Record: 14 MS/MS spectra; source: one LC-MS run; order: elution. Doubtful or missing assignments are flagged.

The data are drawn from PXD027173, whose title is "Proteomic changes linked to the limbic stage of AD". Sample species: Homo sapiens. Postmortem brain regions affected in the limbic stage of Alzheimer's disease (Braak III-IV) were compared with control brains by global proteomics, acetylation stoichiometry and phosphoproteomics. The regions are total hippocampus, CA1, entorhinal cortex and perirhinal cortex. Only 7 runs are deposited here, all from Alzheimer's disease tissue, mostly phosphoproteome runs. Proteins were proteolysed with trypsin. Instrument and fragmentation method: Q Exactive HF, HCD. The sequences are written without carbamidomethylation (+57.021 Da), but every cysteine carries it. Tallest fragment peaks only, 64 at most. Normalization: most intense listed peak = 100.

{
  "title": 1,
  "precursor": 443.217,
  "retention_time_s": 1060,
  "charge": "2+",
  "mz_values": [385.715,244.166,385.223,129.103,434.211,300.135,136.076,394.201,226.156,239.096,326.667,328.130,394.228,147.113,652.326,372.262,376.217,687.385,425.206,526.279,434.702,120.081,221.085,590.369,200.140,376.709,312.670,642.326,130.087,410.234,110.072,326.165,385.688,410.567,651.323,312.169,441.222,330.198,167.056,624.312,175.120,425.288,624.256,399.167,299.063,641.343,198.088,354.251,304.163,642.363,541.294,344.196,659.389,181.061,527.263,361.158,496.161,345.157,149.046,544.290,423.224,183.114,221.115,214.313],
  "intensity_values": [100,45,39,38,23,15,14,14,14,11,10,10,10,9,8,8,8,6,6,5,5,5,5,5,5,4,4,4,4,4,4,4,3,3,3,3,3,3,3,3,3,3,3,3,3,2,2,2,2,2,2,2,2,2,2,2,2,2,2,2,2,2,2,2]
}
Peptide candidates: {"QS(ph)FAKPK": "very strong"}
Protein match: Twinfilin-1 (TWF1, Q12792)
Species: Homo sapiens
Precursor neutral mass: 884.419 Da
Ion assignments: y1 = 147.113 | y2 = 244.166 | y3 = 372.262 | y5 = 590.369 | y1-H2O = 129.103 | y1-NH3 = 130.087 | y2-H2O = 226.156 | y3-H2O = 354.251 | y4-H2O = 425.288 | y6-H3PO4 = 659.389 | y6-H3PO4++ = 330.198 | b2-H3PO4 = 198.088 | b3-H3PO4 = 345.157 | b4-H2O = 496.161 | b5-H3PO4 = 544.290 | b5-H2O = 624.256 | b6-H3PO4 = 641.343 | b6-H2O++ = 361.158 | prec-H3PO4++ = 394.228 | prec-H2O++ = 434.211 | prec-NH3++ = 434.702 | imm. F = 120.081

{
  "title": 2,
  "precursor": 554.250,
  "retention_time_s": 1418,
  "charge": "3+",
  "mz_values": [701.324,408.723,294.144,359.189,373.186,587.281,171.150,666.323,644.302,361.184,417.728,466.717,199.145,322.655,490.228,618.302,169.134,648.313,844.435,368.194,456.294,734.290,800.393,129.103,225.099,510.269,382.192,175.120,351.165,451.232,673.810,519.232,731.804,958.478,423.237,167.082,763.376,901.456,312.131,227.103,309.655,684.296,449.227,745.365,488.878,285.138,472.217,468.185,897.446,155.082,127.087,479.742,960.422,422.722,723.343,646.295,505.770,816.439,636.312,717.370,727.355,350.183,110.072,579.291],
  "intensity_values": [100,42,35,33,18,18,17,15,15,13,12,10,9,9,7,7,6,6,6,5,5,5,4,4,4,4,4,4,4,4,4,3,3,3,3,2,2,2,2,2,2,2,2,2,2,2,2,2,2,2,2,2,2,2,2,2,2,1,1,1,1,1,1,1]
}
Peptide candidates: {"VVSHSSS(ph)PVGGPEGER": "weak", "VVSHSS(ph)SPVGGPEGER": "very weak"}
Too few site-determining ions to place the modification firmly.
Protein match: G protein-regulated inducer of neurite outgrowth 3 (GPRIN3, Q6ZVF9)
Species: Homo sapiens
Precursor neutral mass: 1659.728 Da
Ion assignments, taking the likeliest candidate: y1 = 175.120 | y3 = 361.184 | y4 = 490.228 | y5 = 587.281 | y5++ = 294.144 | y6 = 644.302 | y6++ = 322.655 | y7 = 701.324 | y7++ = 351.165 | y8 = 800.393 | y9 = 897.446 | y9++ = 449.227 | y14++ = 731.804 | b2 = 199.145 | b4 = 423.237 | b5 = 510.269 | b9 = 960.422 | y4-H2O = 472.217 | y5-H2O++ = 285.138 | y7-NH3 = 684.296 | b6-H2O = 579.291 | b7-H3PO4 = 666.323 | b8-H3PO4 = 763.376 | b8-H3PO4++ = 382.192 | a2 = 171.150 | int GP-CO = 127.087 | int GP = 155.082 | int SH = 225.099 | int PE = 227.103 | int SHS = 312.131 | imm. H = 110.072

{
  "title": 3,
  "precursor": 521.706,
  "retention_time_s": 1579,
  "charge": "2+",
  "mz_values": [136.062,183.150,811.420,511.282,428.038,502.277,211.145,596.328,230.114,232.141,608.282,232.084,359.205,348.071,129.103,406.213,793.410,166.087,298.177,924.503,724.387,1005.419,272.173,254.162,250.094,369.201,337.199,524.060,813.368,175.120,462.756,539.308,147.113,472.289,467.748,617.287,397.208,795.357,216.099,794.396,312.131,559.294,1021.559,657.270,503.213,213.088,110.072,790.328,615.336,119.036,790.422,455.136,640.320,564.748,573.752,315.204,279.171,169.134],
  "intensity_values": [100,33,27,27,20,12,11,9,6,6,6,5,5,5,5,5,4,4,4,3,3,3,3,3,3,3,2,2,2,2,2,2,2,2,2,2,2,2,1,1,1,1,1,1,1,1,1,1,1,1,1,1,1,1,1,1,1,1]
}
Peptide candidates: {"ENS(ph)CLSPR": "strong"}
Protein match: Dedicator of cytokinesis protein 4 (DOCK4, Q8N1I0)
Species: Homo sapiens
Precursor neutral mass: 1041.397 Da
Ion assignments: y1 = 175.120 | y2 = 272.173 | y3 = 359.205 | y4 = 472.289 | y2-H2O = 254.162 | a2 = 216.099

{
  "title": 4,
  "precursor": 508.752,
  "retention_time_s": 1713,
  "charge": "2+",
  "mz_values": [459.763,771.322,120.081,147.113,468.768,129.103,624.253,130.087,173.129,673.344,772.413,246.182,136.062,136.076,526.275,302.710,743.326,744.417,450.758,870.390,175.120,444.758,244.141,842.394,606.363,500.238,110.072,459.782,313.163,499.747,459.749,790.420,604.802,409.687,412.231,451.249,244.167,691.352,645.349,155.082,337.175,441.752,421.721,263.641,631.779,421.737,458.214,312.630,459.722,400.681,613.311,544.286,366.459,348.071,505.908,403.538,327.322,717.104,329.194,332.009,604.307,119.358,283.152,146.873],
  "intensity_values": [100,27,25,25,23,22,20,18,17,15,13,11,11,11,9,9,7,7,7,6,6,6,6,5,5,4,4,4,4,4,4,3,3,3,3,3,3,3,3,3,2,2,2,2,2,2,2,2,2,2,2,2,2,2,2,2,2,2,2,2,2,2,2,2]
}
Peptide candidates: {"RSS(ph)VNFVK": "strong"}
Protein match: Heat shock 70 kDa protein 12B (HSPA12B, Q96MM6)
Species: Homo sapiens
Precursor neutral mass: 1015.489 Da
Ion assignments: y1 = 147.113 | y2 = 246.182 | y5 = 606.363 | b2 = 244.141 | b5 = 624.253 | b5++ = 312.630 | b6 = 771.322 | b7 = 870.390 | y1-H2O = 129.103 | y1-NH3 = 130.087 | b3-H3PO4 = 313.163 | b4-H3PO4 = 412.231 | b5-H3PO4 = 526.275 | b5-H3PO4++ = 263.641 | b6-H3PO4 = 673.344 | b6-H3PO4++ = 337.175 | b7-H3PO4 = 772.413 | a6 = 743.326 | a7 = 842.394 | prec-H3PO4++ = 459.763 | prec-H2O++ = 499.747 | prec-NH3++ = 500.238 | imm. F = 120.081

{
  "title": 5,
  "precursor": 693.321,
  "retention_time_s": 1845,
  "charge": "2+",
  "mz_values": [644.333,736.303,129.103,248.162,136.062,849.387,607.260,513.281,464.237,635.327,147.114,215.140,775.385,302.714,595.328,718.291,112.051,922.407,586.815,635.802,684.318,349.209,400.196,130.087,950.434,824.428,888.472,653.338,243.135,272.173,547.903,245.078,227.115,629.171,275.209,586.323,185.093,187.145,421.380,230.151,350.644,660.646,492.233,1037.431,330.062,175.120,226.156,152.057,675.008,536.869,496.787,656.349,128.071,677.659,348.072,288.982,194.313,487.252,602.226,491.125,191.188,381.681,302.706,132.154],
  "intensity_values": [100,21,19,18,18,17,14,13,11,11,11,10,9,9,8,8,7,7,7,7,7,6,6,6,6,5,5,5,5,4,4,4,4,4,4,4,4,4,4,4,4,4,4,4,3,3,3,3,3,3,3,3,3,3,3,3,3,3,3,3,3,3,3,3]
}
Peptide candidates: {"SRSS(ph)LPVDDTTK": "moderate", "SRS(ph)SLPVDDTTK": "very weak", "S(ph)RSSLPVDDTTK": "very weak"}
Too few site-determining ions to place the modification firmly.
Protein match: Adenylate kinase isoenzyme 5 (AK5, Q9Y6K8)
Species: Homo sapiens
Precursor neutral mass: 1384.627 Da
Ion assignments, taking the likeliest candidate: y1 = 147.114 | y2 = 248.162 | y3 = 349.209 | y4 = 464.237 | y7 = 775.385 | y8 = 888.472 | b8 = 922.407 | b9 = 1037.431 | y1-H2O = 129.103 | y1-NH3 = 130.087 | y2-H2O = 230.151 | b2-NH3 = 227.115 | b4-H3PO4 = 400.196 | b5-H3PO4 = 513.281 | b8-H3PO4 = 824.428 | prec-H3PO4++ = 644.333 | prec-H2O++ = 684.318

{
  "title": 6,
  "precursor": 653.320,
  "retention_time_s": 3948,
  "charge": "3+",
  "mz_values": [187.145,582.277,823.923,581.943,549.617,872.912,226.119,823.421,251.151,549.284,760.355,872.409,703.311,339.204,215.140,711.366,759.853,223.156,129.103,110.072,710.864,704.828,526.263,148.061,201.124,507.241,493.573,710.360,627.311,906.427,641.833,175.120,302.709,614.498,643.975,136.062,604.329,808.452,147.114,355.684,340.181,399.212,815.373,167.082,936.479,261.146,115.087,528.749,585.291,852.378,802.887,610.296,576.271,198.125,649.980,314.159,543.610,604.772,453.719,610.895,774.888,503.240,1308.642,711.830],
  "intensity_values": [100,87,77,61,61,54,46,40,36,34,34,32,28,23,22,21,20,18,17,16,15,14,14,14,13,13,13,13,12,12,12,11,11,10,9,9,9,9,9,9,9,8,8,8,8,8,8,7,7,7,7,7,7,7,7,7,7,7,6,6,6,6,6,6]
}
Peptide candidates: {"TLPQLPNEEKS(ph)LESHR": "strong"}
Protein match: Centrosomal protein of 170 kDa (CEP170, Q5SW79)
Species: Homo sapiens
Precursor neutral mass: 1956.938 Da
Ion assignments: y1 = 175.120 | y3 = 399.212 | y11++ = 703.311 | y12++ = 759.853 | y14++ = 872.409 | y14+++ = 581.943 | b2 = 215.140 | y6-H3PO4 = 710.360 | y6-H3PO4++ = 355.684 | y12-H3PO4++ = 710.864 | y14-H3PO4++ = 823.421 | b14-NH3++ = 815.373 | a2 = 187.145 | int LPQ = 339.204 | imm. H = 110.072 | y14+++ 13C = 582.277 | y12-H3PO4++ 13C = 711.366 | y12++ 13C = 760.355 | y14-H3PO4++ 13C = 823.923 | y14++ 13C = 872.912

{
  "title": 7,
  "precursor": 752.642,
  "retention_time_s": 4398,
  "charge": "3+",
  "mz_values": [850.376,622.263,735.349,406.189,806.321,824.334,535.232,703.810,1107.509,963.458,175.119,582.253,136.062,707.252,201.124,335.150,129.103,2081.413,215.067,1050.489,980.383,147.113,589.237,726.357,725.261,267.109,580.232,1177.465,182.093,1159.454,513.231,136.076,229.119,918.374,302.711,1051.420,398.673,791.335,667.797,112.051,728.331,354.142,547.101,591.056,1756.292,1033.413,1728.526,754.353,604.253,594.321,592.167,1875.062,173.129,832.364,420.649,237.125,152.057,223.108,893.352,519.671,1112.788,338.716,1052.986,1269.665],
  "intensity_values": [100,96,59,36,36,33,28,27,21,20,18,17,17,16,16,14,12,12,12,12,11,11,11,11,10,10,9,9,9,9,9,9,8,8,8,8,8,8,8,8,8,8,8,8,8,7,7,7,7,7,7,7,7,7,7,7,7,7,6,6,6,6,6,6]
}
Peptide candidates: {"RES(ph)QGSVS(ph)SAGSLDLSEACR": "weak", "RES(ph)QGSVSS(ph)AGSLDLSEACR": "very weak"}
Too few site-determining ions to place the modification firmly.
Protein match: Regulator of G-protein signaling 12 (RGS12, O14924)
Species: Homo sapiens
Precursor neutral mass: 2254.904 Da
Ion assignments, taking the likeliest candidate: y1 = 175.119 | y2 = 335.150 | y3 = 406.189 | y4 = 535.232 | y5 = 622.263 | y6 = 735.349 | y7 = 850.376 | y8 = 963.458 | y9 = 1050.489 | y10 = 1107.509 | b6 = 725.261 | b7 = 824.334 | y5-H2O = 604.253 | y7-H2O = 832.364 | b6-H2O = 707.252 | b7-H3PO4 = 726.357 | b7-H2O = 806.321 | b8-H3PO4 = 893.352 | b9-H3PO4 = 980.383 | b10-H3PO4 = 1051.420 | int SL-CO = 173.129 | int SL = 201.124 | int LD = 229.119

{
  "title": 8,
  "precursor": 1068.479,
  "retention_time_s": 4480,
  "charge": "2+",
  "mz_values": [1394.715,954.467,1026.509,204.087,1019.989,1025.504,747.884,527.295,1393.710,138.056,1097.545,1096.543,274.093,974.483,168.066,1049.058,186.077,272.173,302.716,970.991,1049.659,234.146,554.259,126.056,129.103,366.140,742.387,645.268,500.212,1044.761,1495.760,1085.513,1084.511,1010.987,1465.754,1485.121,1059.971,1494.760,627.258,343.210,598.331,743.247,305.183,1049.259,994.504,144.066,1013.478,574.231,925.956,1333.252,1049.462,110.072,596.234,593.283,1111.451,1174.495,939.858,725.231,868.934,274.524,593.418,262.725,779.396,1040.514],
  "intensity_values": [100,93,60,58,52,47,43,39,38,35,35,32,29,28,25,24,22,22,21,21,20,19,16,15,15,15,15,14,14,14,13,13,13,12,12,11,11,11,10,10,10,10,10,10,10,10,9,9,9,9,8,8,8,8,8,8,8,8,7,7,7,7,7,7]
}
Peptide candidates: {"LSGS(ph)CSAPSLAAPDGSAPSAPR": "weak", "LSGSCS(ph)APSLAAPDGSAPSAPR": "very weak", "LS(ph)GSCSAPSLAAPDGSAPSAPR": "very weak"}
Too few site-determining ions to place the modification firmly.
Protein match: SHC-transforming protein 3 (SHC3, Q92529)
Species: Homo sapiens
Precursor neutral mass: 2134.943 Da
Ion assignments, taking the likeliest candidate: y2 = 272.173 | y3 = 343.210 | y5 = 527.295 | y6 = 598.331 | y8 = 742.387 | y10 = 954.467 | y11 = 1025.504 | y12 = 1096.543 | y15 = 1393.710 | b7 = 743.247 | b11 = 1111.451 | b6-H3PO4 = 574.231 | b7-H3PO4 = 645.268 | b7-H2O = 725.231 | b11-H3PO4 = 1013.478 | b12-H3PO4 = 1084.511 | prec-NH3++ = 1059.971 | y11 13C = 1026.509 | b12-H3PO4 13C = 1085.513 | y12 13C = 1097.545

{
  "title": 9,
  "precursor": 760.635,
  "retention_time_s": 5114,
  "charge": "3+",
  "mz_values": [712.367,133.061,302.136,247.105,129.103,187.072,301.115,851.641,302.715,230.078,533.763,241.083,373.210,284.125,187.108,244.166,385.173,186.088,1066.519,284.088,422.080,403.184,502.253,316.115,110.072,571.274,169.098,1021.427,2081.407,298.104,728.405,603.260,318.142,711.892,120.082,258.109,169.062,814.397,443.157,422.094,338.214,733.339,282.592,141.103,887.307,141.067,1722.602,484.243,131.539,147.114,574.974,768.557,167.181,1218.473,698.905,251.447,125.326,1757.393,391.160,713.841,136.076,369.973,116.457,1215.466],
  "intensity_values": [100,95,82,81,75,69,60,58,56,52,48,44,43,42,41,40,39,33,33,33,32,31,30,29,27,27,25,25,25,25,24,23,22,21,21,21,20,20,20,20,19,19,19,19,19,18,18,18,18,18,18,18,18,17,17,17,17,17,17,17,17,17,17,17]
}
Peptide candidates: {"VSDVTSSGVQS(ph)FDEEEGEANN": "strong"}
Protein match: Protein FAM131B (FAM131B, Q86XD5)
Species: Homo sapiens
Precursor neutral mass: 2278.883 Da
Ion assignments: y1 = 133.061 | y2 = 247.105 | y3 = 318.142 | b2 = 187.108 | b3 = 302.136 | b5 = 502.253 | b8 = 733.339 | y2-NH3 = 230.078 | y3-NH3 = 301.115 | b2-H2O = 169.098 | b3-H2O = 284.125 | b5-H2O = 484.243 | b6-H2O = 571.274 | b9-H2O = 814.397 | int GEA = 258.109 | int EEG-H2O = 298.104 | int EEG = 316.115 | int SDVT = 403.184 | imm. F = 120.082

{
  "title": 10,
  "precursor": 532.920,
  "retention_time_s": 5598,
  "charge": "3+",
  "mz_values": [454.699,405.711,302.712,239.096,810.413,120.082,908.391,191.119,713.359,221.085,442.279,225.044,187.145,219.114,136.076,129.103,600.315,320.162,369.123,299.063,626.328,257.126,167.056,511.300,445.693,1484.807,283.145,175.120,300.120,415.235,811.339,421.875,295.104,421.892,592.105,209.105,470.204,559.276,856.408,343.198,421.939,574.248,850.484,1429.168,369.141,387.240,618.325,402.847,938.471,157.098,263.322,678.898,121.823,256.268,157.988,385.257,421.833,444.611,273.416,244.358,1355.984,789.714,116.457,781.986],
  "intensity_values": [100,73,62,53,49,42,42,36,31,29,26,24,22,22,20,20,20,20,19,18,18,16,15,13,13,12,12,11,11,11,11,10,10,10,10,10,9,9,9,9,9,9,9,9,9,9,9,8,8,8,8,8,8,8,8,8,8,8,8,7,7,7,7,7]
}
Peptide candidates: {"AFTIQGAPSDS(ph)GPLR": "very strong"}
Protein match: Amphiphysin (AMPH, P49418)
Species: Homo sapiens
Precursor neutral mass: 1595.738 Da
Ion assignments: y1 = 175.120 | y3 = 385.257 | y4 = 442.279 | y7 = 811.339 | y8 = 908.391 | y8++ = 454.699 | b2 = 219.114 | b3 = 320.162 | b6 = 618.325 | y5-H3PO4 = 511.300 | y6-H3PO4 = 626.328 | y7-H3PO4 = 713.359 | y8-H3PO4 = 810.413 | y8-H3PO4++ = 405.711 | y8-H2O++ = 445.693 | y10-H3PO4 = 938.471 | y11-NH3++ = 574.248 | b4-H2O = 415.235 | b6-H2O = 600.315 | a2 = 191.119 | int QGA = 257.126 | int PSD = 300.120 | int TIQ = 343.198 | imm. F = 120.082

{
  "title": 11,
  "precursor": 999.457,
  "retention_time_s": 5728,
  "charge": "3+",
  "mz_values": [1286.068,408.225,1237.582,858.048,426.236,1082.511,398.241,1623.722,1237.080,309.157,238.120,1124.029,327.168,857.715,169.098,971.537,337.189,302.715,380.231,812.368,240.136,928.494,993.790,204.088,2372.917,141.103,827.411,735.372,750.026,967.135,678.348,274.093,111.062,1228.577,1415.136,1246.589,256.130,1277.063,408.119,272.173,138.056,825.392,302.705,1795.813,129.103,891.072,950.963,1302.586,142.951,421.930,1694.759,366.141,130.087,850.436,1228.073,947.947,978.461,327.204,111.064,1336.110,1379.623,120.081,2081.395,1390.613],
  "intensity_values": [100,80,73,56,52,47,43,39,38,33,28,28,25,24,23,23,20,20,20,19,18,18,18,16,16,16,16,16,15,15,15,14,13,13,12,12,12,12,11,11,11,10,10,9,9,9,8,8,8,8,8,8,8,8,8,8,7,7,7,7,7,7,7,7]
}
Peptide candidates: {"APASVPET(ph)PTAVTAPHSSSWDTYYQPR": "very strong"}
Protein match: Phosphatidylserine lipase ABHD16A (ABHD16A, O95870)
Species: Homo sapiens
Precursor neutral mass: 2995.349 Da
Ion assignments: y2 = 272.173 | y6 = 827.411 | y13 = 1623.722 | y13++ = 812.368 | y15 = 1795.813 | y16++ = 947.947 | y19++ = 1082.511 | y22++ = 1286.068 | b2 = 169.098 | b3 = 240.136 | b4 = 327.168 | b5 = 426.236 | y20-H3PO4++ = 1124.029 | y22-H3PO4++ = 1237.080 | y22-H2O++ = 1277.063 | b4-H2O = 309.157 | b5-H2O = 408.225 | b8-H3PO4 = 735.372 | a2 = 141.103 | a5 = 398.241 | prec-NH3+++ = 993.790 | int PAS-H2O = 238.120 | int PAS = 256.130 | int PET(ph) = 408.119 | y22-H3PO4++ 13C = 1237.582

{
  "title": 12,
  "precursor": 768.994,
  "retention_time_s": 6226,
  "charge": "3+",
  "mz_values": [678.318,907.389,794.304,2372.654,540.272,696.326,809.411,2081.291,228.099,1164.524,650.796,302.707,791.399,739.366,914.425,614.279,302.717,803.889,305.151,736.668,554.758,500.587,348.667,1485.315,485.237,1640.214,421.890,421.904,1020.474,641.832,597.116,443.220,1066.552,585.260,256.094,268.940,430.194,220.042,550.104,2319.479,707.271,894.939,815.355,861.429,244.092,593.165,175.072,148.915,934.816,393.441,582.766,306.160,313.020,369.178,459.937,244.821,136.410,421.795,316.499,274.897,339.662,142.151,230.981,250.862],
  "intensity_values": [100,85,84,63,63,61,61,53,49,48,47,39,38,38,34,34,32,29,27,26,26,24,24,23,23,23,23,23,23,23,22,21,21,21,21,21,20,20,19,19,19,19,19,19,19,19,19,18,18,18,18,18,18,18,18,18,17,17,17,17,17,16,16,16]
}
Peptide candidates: {"SSAGS(ph)LESNVEGSIISS(ph)PHMR": "weak", "SSAGSLES(ph)NVEGSIISS(ph)PHMR": "very weak", "S(ph)SAGSLESNVEGSIISS(ph)PHMR": "very weak", "SS(ph)AGSLESNVEGSIISS(ph)PHMR": "very weak"}
Too few site-determining ions to place the modification firmly.
Protein match: Isoform 3 of IQ motif and SEC7 domain-containing protein 1 (IQSEC1, Q6DN90-3)
Species: Homo sapiens
Precursor neutral mass: 2303.960 Da
Ion assignments, taking the likeliest candidate: y2 = 306.160 | y3 = 443.220 | y4 = 540.272 | y5 = 707.271 | y6 = 794.304 | y7 = 907.389 | y8 = 1020.474 | y10 = 1164.524 | y10++ = 582.766 | b2 = 175.072 | y5-H3PO4++ = 305.151 | y6-H3PO4 = 696.326 | y6-H3PO4++ = 348.667 | y7-H3PO4 = 809.411 | y10-H3PO4 = 1066.552 | b3-H2O = 228.099 | b6-H3PO4 = 485.237 | b7-H3PO4 = 614.279 | b9-H3PO4 = 815.355 | b10-H3PO4 = 914.425 | int ESNV = 430.194

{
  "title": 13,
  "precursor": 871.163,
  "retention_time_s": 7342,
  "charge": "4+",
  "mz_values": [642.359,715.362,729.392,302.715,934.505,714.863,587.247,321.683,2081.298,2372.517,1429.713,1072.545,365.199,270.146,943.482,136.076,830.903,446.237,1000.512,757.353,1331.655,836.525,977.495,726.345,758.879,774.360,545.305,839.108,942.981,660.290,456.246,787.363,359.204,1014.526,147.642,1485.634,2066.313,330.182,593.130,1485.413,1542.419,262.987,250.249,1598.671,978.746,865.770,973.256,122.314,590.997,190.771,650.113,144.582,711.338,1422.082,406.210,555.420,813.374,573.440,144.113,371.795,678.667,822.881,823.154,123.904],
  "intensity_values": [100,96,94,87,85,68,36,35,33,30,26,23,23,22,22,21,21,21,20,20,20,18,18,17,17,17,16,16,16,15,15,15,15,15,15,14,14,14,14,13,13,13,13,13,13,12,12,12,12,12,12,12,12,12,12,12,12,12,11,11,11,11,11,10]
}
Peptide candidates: {"SS(ph)PGLYTSPGQDSLQPTAVSPPYGGDISPVSPSR": "very weak", "SSPGLYTS(ph)PGQDSLQPTAVSPPYGGDISPVSPSR": "very weak", "S(ph)SPGLYTSPGQDSLQPTAVSPPYGGDISPVSPSR": "very weak", "SSPGLY(ph)TSPGQDSLQPTAVSPPYGGDISPVSPSR": "very weak"}
Too few site-determining ions to place the modification firmly.
Precursor neutral mass: 3480.623 Da
Ion assignments, taking the likeliest candidate: y3 = 359.204 | y4 = 446.237 | y5 = 545.305 | y6 = 642.359 | y6++ = 321.683 | y7 = 729.392 | y7++ = 365.199 | y10 = 1014.526 | y13 = 1331.655 | y14++ = 714.863 | b15 = 1598.671 | int PTA = 270.146 | int PTAVS = 456.246 | int PPYGGD = 587.247 | imm. Y = 136.076 | y14++ 13C = 715.362

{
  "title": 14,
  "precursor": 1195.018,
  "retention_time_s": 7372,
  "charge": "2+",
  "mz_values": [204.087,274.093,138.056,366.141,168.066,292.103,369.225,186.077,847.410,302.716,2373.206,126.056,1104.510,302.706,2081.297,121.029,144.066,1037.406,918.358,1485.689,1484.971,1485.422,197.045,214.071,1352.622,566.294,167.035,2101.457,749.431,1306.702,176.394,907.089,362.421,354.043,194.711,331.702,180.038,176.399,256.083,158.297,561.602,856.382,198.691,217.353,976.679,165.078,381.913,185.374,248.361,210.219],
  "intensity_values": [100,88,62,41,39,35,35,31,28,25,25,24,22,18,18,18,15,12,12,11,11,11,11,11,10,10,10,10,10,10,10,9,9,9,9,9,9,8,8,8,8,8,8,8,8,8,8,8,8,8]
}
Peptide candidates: {"TDVSNFDEEFTGEAPTLS(ph)PPR": "weak"}
Precursor neutral mass: 2388.021 Da
Ion assignments: y3 = 369.225 | y7 = 847.410 | y10 = 1104.510 | y12 = 1352.622 | b9 = 1037.406 | y7-H3PO4 = 749.431